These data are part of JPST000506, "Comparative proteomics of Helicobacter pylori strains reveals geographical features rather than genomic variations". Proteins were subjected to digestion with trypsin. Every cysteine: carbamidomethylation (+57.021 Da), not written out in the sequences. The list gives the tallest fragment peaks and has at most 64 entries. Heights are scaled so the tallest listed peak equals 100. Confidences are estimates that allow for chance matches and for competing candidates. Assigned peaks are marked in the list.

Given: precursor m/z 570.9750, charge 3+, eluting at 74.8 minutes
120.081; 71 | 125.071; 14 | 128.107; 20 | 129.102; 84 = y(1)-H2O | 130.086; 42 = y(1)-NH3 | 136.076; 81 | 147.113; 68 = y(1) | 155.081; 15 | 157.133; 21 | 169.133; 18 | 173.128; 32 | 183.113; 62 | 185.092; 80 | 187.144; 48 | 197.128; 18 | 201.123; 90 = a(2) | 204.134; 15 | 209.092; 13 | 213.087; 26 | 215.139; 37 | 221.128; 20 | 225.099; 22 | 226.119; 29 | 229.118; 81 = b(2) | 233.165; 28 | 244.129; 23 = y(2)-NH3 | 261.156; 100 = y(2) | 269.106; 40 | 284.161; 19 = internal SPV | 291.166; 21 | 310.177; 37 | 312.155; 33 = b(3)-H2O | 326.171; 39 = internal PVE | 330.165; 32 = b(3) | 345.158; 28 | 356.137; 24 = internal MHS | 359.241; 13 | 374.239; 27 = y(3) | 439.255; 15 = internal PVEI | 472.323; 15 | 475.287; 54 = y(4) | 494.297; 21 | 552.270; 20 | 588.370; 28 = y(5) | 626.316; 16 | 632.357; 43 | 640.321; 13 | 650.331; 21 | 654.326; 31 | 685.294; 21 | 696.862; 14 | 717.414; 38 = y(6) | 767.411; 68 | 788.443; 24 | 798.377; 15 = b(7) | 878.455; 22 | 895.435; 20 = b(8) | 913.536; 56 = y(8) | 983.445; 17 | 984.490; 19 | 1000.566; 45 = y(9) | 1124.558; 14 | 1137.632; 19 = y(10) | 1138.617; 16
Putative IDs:
1) LDTIMHSPVEITINK	99%
Mods: none | Formula: C75H127N19O24S | Precursor error: +0.6 ppm | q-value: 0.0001
Apparently also in the isolation window: TRTQYFEGVCIAIR/3 at m/z 571.96, with y(3) 359.241 | y(4) 472.323 | y(5) 632.357 | y(7) 788.443